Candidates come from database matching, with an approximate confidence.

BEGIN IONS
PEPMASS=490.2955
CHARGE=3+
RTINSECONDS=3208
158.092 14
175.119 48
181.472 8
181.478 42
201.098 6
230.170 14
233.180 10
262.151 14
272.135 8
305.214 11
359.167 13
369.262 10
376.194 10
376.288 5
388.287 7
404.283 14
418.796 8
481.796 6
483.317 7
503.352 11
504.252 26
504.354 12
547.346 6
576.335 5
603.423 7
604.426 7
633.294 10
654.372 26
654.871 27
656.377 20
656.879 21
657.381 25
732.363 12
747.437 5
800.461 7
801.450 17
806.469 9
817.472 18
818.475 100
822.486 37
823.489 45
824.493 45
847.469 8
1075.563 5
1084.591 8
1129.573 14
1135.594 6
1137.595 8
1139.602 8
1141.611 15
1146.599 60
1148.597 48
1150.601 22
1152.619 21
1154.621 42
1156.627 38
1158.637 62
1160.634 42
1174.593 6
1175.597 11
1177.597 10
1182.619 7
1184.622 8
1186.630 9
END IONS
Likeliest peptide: (+304.21)-K(+304.21)VEQNSR, probability 0.90
Calculated mass: 1467.8655 Da | Explained intensity: 16% | Bond coverage: 6 of 6 | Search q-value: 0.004 | Precursor neutral mass: 1467.865 Da | Stretches of unproven order: none
Peak labels: 175.119 -> y1, 262.151 -> y2, 376.194 -> y3, 504.252 -> y4, 633.294 -> y5, 732.363 -> y6, 369.262 -> b1^2, 418.796 -> b2^2, 483.317 -> b3^2, 547.346 -> b4^2, 158.092 -> y1-17, 359.167 -> y3-17, 305.214 -> tag ion

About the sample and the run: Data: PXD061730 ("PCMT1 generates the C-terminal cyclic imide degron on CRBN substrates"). The study covers Homo sapiens and Mus musculus. Conditions of this sample: run type: fraction series; material: hippocampus; tmt channels: wild type and Crbn knockout mice (4 each); fraction: 10. The peptides come from proteins digested with trypsin. Mass spectrometer Orbitrap Eclipse, fragmentation HCD.